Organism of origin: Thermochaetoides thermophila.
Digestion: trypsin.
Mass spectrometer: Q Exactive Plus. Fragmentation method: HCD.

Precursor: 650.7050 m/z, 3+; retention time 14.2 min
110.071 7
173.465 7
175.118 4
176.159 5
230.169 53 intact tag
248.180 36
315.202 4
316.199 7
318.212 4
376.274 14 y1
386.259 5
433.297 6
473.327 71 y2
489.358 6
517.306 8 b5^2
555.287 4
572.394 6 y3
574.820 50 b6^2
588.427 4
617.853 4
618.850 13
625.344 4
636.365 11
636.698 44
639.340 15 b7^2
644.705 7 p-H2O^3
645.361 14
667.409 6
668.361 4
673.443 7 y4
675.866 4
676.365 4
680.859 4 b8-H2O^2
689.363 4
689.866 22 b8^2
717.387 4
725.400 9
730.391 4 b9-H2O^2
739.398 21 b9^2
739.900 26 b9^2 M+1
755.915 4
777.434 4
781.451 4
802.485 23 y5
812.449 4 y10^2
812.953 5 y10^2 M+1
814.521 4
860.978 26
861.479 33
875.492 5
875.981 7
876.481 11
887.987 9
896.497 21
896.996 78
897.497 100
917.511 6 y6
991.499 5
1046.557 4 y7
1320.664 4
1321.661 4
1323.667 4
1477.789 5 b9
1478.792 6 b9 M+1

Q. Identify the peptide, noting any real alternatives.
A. (tmt)-PGYK(tmt)EDETVPK(tmt)
Confidence: very strong, 99%
Close rivals: none

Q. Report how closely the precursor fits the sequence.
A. The mass error is -7.5 ppm, as the calculated m/z is 650.7099.

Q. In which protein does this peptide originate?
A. Glucose-6-phosphate 1-dehydrogenase (CTHT_0057650, G0SCL4, Chaetomium thermophilum), residues 304 to 314.